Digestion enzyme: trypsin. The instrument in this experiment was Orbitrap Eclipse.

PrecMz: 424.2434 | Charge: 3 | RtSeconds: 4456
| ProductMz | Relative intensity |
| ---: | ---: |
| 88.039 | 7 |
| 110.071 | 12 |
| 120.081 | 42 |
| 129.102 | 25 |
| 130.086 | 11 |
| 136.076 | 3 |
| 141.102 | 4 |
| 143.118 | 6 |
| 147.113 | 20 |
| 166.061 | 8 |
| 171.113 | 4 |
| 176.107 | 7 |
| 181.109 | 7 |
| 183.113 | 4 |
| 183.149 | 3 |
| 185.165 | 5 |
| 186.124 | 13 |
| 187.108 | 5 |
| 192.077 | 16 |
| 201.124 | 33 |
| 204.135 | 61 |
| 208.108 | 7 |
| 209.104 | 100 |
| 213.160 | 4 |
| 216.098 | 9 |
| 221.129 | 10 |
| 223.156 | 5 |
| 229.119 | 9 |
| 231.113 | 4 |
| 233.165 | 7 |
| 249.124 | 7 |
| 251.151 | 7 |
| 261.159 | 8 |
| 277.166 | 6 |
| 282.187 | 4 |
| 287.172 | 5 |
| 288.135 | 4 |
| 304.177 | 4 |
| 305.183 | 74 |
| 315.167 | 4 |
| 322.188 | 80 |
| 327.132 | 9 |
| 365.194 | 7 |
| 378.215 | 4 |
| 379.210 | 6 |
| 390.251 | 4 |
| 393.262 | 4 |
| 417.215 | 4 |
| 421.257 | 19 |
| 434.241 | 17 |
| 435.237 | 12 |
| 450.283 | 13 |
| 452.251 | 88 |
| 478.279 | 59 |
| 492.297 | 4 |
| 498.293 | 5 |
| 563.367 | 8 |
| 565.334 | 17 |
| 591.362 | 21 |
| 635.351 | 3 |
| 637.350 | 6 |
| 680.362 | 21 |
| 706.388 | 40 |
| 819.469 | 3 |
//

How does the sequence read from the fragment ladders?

Since the precursor at m/z 424.2434 has charge 3+, its neutral mass is 1269.708 Da.

y ladder from the C-terminus, baseline water + proton = 19.018:
y1 147.113: +128.095 = K
y2 204.135: +57.022 = G
y3 305.183: +101.048 = T
y4 452.251: +147.068 = F
y5 565.334: +113.083 = L/I
y6 680.362: +115.028 = D
From the final y ion to the full peptide (MH+): 590.35 = a gap of unknown composition

b series, reading in from the N-terminus, initial value a proton (1.007):
b2 209.104: +208.097 = a mass that would fit A + H
b3 322.188: +113.084 = L/I
b4 421.257: +99.069 = V
b5 478.279: +57.022 = G
b6 591.362: +113.083 = L/I
b7 706.388: +115.026 = D
b8 819.469: +113.081 = L/I

Result: (208.097 Da)LVGLDLFTGK, incomplete where a mass is shown. Each L may be isoleucine.

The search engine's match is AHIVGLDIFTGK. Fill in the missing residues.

AH weighs 208.096, for the gap of 208.097.
Total: 1269.708 Da calculated, 1269.708 Da from the precursor.

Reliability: 99%
Matched peaks: {"y1": 147.113, "y2": 204.135, "y3": 305.183, "y4": 452.251, "y5": 565.334, "y6": 680.362, "b2": 209.104, "b3": 322.188, "b4": 421.257, "b5": 478.279, "b6": 591.362, "b7": 706.388, "b8": 819.469, "y1-H2O": 129.102, "y1-NH3": 130.086, "y2-H2O": 186.124, "y2-NH3": 187.108, "y3-H2O": 287.172, "y4-H2O": 434.241, "b3-H2O": 304.177, "a2": 181.109, "a4": 393.262, "a5": 450.283, "a6": 563.367, "int. GL-CO": 143.118, "int. GL": 171.113, "int. IV-CO": 185.165, "int. LD-CO": 201.124, "int. IV": 213.160, "int. FT-CO": 221.129, "int. HI-CO": 223.156, "int. LD": 229.119, "int. FT-H2O": 231.113, "int. IF-CO": 233.165, "int. FT": 249.124, "int. HI": 251.151, "int. IF": 261.159, "D immonium": 88.039, "H immonium": 110.071, "F immonium": 120.081}